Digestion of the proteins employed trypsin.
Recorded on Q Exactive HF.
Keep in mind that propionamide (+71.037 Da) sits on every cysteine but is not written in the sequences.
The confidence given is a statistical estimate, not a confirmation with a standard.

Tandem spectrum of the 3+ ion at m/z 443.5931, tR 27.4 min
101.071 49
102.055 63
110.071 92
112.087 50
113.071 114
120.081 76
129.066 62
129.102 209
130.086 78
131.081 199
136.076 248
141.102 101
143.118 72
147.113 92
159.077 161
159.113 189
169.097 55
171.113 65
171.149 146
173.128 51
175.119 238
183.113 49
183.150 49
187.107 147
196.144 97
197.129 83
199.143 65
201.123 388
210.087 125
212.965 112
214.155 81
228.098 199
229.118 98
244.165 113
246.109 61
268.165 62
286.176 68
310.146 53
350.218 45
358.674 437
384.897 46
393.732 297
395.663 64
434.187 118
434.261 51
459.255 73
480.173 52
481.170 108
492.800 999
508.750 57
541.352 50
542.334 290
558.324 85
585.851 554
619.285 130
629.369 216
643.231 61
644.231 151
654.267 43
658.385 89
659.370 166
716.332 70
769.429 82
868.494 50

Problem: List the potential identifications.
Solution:
  ASSVVVSGTPIRR [99%]

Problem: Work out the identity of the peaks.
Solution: 112.087 (immonium R-17) | 131.081 (a2) | 159.077 (b2) | 159.113 (SV-28 internal) | 169.097 (SV-18 internal) | 171.149 (VV-28 internal) | 175.119 (y1) | 187.107 (SV internal) | 199.143 (VV internal) | 228.098 (b3-18) | 246.109 (b3) | 268.165 (SVV-18 internal) | 286.176 (SVV internal) | 350.218 (y6^2) | 393.732 (y7^2) | 434.261 (y8-18^2) | 492.800 (y9^2) | 541.352 (y4) | 542.334 (y10^2) | 585.851 (y11^2) | 629.369 (y12^2) | 769.429 (y7-17) | 868.494 (y8-17)

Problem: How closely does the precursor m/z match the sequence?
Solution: Error in ppm: +0.2 (calculated m/z 443.5930).

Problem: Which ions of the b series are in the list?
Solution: b2 and b3.

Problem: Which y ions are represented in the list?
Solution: y1, y4, y6, y7, y9, y10, y11 and y12.

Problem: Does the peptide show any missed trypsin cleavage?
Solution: 1, on the C-terminal side of R12.